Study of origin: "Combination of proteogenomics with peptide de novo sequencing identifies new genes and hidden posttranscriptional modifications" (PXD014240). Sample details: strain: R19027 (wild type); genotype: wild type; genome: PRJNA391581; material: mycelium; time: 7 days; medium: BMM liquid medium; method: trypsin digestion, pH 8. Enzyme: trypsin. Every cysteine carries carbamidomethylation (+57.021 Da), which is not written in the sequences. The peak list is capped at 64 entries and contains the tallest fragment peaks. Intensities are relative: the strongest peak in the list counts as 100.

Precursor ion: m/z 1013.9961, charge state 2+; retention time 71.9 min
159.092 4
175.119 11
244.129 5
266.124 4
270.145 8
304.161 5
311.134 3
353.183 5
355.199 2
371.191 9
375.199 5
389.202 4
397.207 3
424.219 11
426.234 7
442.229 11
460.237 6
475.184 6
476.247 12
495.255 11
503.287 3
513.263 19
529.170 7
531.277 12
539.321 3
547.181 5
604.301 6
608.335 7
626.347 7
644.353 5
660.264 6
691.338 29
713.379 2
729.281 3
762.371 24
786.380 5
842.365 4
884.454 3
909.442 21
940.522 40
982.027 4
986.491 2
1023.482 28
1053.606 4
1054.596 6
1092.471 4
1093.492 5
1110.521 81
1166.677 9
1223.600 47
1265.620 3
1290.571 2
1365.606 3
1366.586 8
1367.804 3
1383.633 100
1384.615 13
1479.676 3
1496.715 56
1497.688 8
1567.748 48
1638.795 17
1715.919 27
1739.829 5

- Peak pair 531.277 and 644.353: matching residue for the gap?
  The gap amounts to 113.076; the matching residue is leucine or isoleucine (L/I) at residue mass 113.084.

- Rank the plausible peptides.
  SSLTAALCLSNFASQTAER - confident, 99%

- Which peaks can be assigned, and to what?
  175.119 y(1), 244.129 internal-TAA, 270.145 b(3)-H2O, 304.161 y(2), 371.191 b(4)-H2O, 375.199 y(3), 389.202 b(4), 442.229 b(5)-H2O, 460.237 b(5), 476.247 y(4), 513.263 b(6)-H2O, 531.277 b(6), 604.301 y(5), 626.347 b(7)-H2O, 644.353 b(7), 691.338 y(6), 762.371 y(7), 786.380 b(8)-H2O, 909.442 y(8), 986.491 b(10)-H2O, 1023.482 y(9), 1093.492 y(10)-NH3, 1110.521 y(10), 1223.600 y(11), 1265.620 b(12), 1365.606 y(12)-H2O, 1383.633 y(12), 1479.676 y(13)-NH3, 1496.715 y(13), 1567.748 y(14), 1638.795 y(15), 1739.829 y(16)

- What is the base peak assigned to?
  Peak m/z 1383.633 -> y(12): the last 12 residues (CLSNFASQTAER), charge 1+.